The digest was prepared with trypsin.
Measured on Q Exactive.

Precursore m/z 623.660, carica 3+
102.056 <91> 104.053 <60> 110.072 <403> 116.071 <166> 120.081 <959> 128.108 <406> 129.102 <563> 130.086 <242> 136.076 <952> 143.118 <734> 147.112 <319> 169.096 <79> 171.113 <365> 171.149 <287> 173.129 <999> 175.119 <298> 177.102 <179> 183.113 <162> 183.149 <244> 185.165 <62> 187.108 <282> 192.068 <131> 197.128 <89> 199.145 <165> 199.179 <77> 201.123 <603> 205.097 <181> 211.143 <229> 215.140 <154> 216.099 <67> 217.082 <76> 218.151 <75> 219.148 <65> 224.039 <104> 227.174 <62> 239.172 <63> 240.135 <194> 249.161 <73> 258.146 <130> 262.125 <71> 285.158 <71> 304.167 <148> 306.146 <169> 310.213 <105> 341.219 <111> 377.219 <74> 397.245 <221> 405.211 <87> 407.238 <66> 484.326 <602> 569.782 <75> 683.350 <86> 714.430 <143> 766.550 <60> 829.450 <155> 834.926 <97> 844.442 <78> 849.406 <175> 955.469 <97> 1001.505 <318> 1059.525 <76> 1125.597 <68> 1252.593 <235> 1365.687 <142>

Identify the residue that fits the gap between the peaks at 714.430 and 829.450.
The step is 115.020; aspartate (D) has residue mass 115.027 and matches it.

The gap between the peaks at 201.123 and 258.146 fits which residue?
The match is glycine (G): gap 57.023, residue mass 57.021.

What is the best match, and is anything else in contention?
VTGFVLGGHGDDMVPLVR (confidence 99%)

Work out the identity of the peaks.
104.053 -> M immonium, 110.072 -> H immonium, 120.081 -> F immonium, 143.118 -> int LG-CO, 171.113 -> int LG, 173.129 -> a2, 175.119 -> y1, 177.102 -> int GF-CO, 183.113 -> b2-H2O, 183.149 -> int PL-CO, 197.128 -> int VP, 201.123 -> b2, 205.097 -> int GF, 211.143 -> int PL, 240.135 -> b3-H2O, 258.146 -> b3, 304.167 -> int GFV, 306.146 -> int TGF, 310.213 -> int VPL, 377.219 -> a4, 405.211 -> b4, 484.326 -> y4, 569.782 -> y10²⁺, 683.350 -> y13²⁺, 714.430 -> y6, 829.450 -> y7, 834.926 -> y16²⁺, 1001.505 -> y9, 1252.593 -> y12, 1365.687 -> y13

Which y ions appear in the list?
y1, y4, y6, y7, y9, y10, y12, y13 and y16.